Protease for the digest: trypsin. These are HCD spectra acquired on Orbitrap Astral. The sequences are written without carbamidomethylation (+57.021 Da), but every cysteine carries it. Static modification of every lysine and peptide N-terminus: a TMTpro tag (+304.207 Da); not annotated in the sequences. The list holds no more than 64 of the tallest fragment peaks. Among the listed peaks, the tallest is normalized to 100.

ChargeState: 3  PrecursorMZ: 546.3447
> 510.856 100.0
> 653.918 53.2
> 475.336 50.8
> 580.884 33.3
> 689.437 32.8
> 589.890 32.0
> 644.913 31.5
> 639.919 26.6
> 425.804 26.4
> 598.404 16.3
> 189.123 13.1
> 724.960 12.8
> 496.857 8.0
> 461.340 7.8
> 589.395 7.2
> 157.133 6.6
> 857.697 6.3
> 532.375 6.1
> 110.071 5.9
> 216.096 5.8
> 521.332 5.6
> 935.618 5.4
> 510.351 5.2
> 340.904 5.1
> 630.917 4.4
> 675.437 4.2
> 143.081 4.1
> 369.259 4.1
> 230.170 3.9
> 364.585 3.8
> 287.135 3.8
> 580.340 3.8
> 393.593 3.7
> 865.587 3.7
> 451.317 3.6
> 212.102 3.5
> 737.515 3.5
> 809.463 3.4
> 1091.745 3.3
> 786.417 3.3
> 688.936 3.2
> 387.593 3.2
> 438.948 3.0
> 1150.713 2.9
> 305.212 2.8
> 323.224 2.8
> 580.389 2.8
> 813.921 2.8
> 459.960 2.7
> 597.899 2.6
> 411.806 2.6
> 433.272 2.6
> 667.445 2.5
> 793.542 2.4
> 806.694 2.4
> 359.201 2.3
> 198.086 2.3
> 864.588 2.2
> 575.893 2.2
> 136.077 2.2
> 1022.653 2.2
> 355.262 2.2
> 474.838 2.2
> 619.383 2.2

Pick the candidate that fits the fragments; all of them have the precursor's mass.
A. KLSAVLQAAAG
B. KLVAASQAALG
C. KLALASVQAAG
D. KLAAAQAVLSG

The answer is KLVAASQAALG, option B. Match counts for b and y ions: 3 for A, 11 for B, 3 for C and 3 for D.

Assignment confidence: very high
Peak annotations:
143.081 → internal AA
189.123 → y2
198.086 → internal SQ-18
216.096 → internal SQ
287.135 → internal ASQ
305.212 → cleaved tag
369.259 → b1(2+)
425.804 → b2(2+)
475.336 → b3(2+)
510.856 → b4(2+)
580.884 → b6-18(2+)
589.890 → b6(2+)
644.913 → b7-18(2+)
653.918 → b7(2+)
689.437 → b8(2+)
724.960 → b9(2+)
737.515 → b1
1091.745 → b5